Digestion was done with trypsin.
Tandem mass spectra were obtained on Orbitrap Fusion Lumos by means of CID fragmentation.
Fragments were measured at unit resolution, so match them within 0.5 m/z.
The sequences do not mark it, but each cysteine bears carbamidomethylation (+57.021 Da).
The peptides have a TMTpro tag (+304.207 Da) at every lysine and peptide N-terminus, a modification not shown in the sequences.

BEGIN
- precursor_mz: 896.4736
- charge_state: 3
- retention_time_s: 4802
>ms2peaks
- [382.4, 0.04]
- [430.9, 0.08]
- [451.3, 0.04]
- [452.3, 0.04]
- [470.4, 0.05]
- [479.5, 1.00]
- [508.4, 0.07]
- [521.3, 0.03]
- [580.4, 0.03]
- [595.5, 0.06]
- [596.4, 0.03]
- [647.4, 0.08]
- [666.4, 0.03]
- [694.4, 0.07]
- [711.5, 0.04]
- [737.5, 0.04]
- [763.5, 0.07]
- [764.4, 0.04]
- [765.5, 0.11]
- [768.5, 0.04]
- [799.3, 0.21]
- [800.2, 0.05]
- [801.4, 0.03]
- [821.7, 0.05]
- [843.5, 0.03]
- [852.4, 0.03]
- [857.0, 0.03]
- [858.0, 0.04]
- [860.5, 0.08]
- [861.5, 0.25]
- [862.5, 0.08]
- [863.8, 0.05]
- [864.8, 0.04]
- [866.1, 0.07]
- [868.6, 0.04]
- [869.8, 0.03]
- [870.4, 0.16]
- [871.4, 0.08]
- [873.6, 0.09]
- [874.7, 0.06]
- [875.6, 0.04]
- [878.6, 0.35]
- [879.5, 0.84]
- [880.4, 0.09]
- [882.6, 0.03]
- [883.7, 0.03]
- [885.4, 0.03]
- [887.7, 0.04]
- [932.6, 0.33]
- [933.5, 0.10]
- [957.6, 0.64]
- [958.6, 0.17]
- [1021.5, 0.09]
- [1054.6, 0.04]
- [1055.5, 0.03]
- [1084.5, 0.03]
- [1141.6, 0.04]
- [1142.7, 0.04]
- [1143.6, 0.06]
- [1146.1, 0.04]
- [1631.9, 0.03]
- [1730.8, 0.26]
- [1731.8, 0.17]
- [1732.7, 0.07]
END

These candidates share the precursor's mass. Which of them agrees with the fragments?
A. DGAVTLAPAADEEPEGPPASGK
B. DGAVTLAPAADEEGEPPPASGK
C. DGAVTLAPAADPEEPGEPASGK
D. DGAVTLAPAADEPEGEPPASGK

DGAVTLAPAADEEGEPPPASGK, choice B.

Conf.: 0.99
Identified fragments: 451.3 (y1), 508.4 (y2), 595.5 (y3), 666.4 (y4), 763.5 (y5), 382.4 (y5++), 860.5 (y6), 430.9 (y6++), 957.6 (y7), 479.5 (y7++), 1143.6 (y9), 878.6 (y15++), 1021.5 (y18++), 647.4 (b4), 861.5 (b6), 932.6 (b7), 1730.8 (b15), 866.1 (b15++), 870.4 (y15-NH3++), 857.0 (b15-H2O++), 596.4 (y3 isotope), 764.4 (y5 isotope), 862.5 (b6 isotope), 933.5 (b7 isotope), 958.6 (y7 isotope), 1731.8 (b15 isotope)